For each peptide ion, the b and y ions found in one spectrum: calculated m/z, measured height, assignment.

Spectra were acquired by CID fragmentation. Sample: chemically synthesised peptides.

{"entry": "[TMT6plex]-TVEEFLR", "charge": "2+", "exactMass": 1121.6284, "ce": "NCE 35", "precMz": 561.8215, "mzs": [175.119, 288.203, 331.218, 430.286, 435.271, 564.314, 688.371, 693.357, 792.425, 835.440, 948.524], "intensities": [200, 40, 170, 240, 659, 30, 999, 130, 230, 759, 480], "label": ["y1", "y2", "b1", "b2", "y3", "y4", "b4", "y5", "y6", "b5", "b6"]}

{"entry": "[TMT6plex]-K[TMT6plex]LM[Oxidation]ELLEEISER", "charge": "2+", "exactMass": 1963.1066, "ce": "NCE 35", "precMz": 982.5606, "mzs": [304.162, 381.685, 391.194, 504.278, 559.290, 587.428, 601.883, 633.320, 666.404, 689.350, 700.512, 730.925, 762.363, 787.467, 830.983, 847.548, 875.447, 895.505, 988.531, 1089.674, 1117.573, 1202.758, 1264.609, 1331.801, 1377.693, 1460.844, 1573.927, 1660.960, 1790.002], "intensities": [45, 23, 136, 749, 204, 818, 45, 931, 159, 91, 431, 636, 340, 477, 250, 999, 386, 318, 726, 227, 295, 227, 159, 613, 340, 454, 182, 45, 295], "label": ["y2", "y6++", "y3", "y4", "y9++", "b1", "b6++", "y5", "b7++", "y11++", "b2", "b8++", "y6", "b9++", "b10++", "b3", "y7", "b11++", "y8", "b5", "y9", "b6", "y10", "b7", "y11", "b8", "b9", "b10", "b11"]}

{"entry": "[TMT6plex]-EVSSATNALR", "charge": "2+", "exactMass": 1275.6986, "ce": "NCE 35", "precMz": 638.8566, "mzs": [287.669, 288.203, 359.240, 458.281, 473.283, 545.313, 574.331, 632.345, 645.368, 703.382, 732.400, 804.430, 819.432, 918.473, 989.510, 1102.594], "intensities": [10, 30, 699, 400, 70, 220, 80, 80, 70, 300, 200, 200, 689, 999, 539, 400], "label": ["y5++", "y2", "y3", "b2", "y4", "b3", "y5", "b4", "y6", "b5", "y7", "b6", "y8", "b7", "b8", "b9"]}

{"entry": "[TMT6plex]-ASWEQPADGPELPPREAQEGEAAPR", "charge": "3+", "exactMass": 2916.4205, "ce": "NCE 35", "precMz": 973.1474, "mzs": [388.239, 414.246, 574.319, 600.310, 703.361, 704.352, 760.894, 825.416, 831.420, 873.942, 902.453, 928.448, 930.976, 959.966, 999.510, 1044.011, 1108.041, 1114.537, 1159.566, 1171.558, 1172.562, 1252.598, 1265.601, 1288.117, 1309.118, 1323.635, 1372.162, 1397.653, 1510.738], "intensities": [10, 30, 10, 40, 50, 50, 130, 10, 70, 10, 999, 20, 10, 20, 10, 50, 10, 330, 40, 10, 20, 40, 20, 20, 20, 40, 10, 20, 20], "label": ["b2", "y4", "b3", "y6", "b4", "y13++", "y14++", "y15++", "b5", "y16++", "y17++", "y9", "b15++", "y18++", "b7", "y20++", "y21++", "b8", "b19++", "b9", "y22++", "b21++", "y23++", "b22++", "y24++", "b23++", "b24++", "b11", "b12"]}

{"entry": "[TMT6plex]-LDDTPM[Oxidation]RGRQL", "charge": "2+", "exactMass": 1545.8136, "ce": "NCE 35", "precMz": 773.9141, "mzs": [458.281, 487.764, 545.277, 573.308, 644.337, 708.367, 974.520, 1089.547], "intensities": [411, 59, 118, 999, 118, 118, 470, 176], "label": ["b2", "y8++", "y9++", "b3", "b9++", "b10++", "y8", "y9"]}

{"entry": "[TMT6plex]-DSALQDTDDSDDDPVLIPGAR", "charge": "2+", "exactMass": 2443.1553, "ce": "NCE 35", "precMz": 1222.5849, "mzs": [345.197, 400.230, 432.229, 503.266, 513.314, 616.350, 626.398, 742.847, 744.409, 822.520, 859.436, 937.547, 960.484, 1052.573, 1075.510, 1167.600, 1190.537, 1254.632, 1277.569, 1369.659, 1392.596, 1484.686, 1507.623, 1585.734, 1622.650, 1700.761, 1818.771, 1931.856], "intensities": [10, 100, 20, 40, 50, 50, 40, 10, 80, 999, 220, 190, 20, 80, 180, 20, 529, 170, 10, 130, 130, 10, 220, 170, 669, 30, 20, 50], "label": ["b1", "y4", "b2", "b3", "y5", "b4", "y6", "y14++", "b5", "y8", "b6", "y9", "b7", "y10", "b8", "y11", "b9", "y12", "b10", "y13", "b11", "y14", "b12", "y15", "b13", "y16", "b15", "b16"]}

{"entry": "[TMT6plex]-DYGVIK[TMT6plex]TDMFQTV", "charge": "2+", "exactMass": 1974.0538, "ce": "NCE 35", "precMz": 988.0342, "mzs": [345.197, 508.260, 565.282, 567.850, 618.374, 664.350, 675.887, 741.407, 777.434, 814.942, 815.939, 878.971, 929.495, 1134.692, 1198.634, 1235.740, 1311.718, 1350.767, 1410.786, 1467.808, 1481.807, 1628.876, 1630.871], "intensities": [70, 40, 90, 40, 20, 130, 999, 210, 90, 210, 130, 440, 120, 60, 110, 20, 80, 70, 10, 40, 30, 30, 70], "label": ["b1", "b2", "b3", "b6++", "b7++", "b4", "b8++", "b9++", "b5", "b10++", "y12++", "b11++", "b12++", "b6", "y8", "b7", "y9", "b8", "y10", "y11", "b9", "b10", "y12"]}

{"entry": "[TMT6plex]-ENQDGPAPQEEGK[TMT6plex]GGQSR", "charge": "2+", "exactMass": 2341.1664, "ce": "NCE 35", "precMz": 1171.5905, "mzs": [447.231, 601.314, 701.368, 716.341, 736.886, 773.363, 813.924, 918.532, 919.968, 935.466, 941.453, 992.488, 1038.505, 1047.574, 1084.535, 1295.607, 1304.676, 1401.728, 1424.649, 1472.766, 1569.818, 1626.840], "intensities": [30, 60, 40, 999, 10, 20, 470, 370, 50, 20, 190, 130, 60, 110, 110, 60, 10, 220, 70, 30, 90, 999], "label": ["y4", "b3", "y11++", "b4", "y12++", "b5", "y14++", "y7", "b13++", "y16++", "b7", "y17++", "b8", "y8", "b17++", "b10", "y10", "y11", "b11", "y12", "y13", "y14"]}

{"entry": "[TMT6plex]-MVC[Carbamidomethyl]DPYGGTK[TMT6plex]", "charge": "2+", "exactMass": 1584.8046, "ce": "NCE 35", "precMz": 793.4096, "mzs": [361.211, 376.276, 377.718, 460.279, 477.323, 534.345, 591.366, 613.308, 620.310, 735.337, 754.430, 832.389, 851.482, 966.509, 995.453, 1052.474, 1109.496, 1126.540, 1210.543, 1225.608], "intensities": [80, 90, 20, 80, 20, 50, 90, 10, 40, 979, 100, 30, 999, 40, 30, 40, 30, 80, 20, 70], "label": ["b1", "y1", "y5++", "b2", "y2", "y3", "y4", "y9++", "b3", "b4", "y5", "b5", "y6", "y7", "b6", "b7", "b8", "y8", "b9", "y9"]}

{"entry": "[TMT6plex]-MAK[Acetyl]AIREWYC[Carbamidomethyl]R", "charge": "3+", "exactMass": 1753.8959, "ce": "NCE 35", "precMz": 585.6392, "mzs": [175.119, 301.680, 335.150, 337.199, 342.650, 361.211, 407.171, 432.248, 471.791, 485.222, 498.213, 536.313, 541.764, 577.282, 602.353, 629.352, 662.335, 673.390, 684.292, 697.854, 710.884, 786.474, 790.899, 813.335], "intensities": [60, 70, 50, 40, 10, 90, 20, 60, 330, 40, 140, 450, 70, 90, 190, 440, 50, 350, 290, 350, 999, 100, 699, 250], "label": ["y1", "b3++", "y2", "b4++", "y4++", "b1", "y5++", "b2", "b6++", "y6++", "y3", "b7++", "y7++", "y8++", "b3", "b8++", "y9++", "b4", "y4", "y10++", "b9++", "b5", "b10++", "y5"]}

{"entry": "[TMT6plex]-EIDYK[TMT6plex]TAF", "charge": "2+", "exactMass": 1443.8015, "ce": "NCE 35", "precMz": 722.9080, "mzs": [359.213, 472.297, 487.263, 554.326, 587.324, 604.850, 640.369, 695.429, 750.387, 858.492, 973.519, 1086.603, 1107.645], "intensities": [190, 90, 20, 290, 999, 350, 809, 150, 50, 809, 170, 150, 20], "label": ["b1", "b2", "y6++", "b5++", "b3", "b6++", "b7++", "y4", "b4", "y5", "y6", "y7", "b5"]}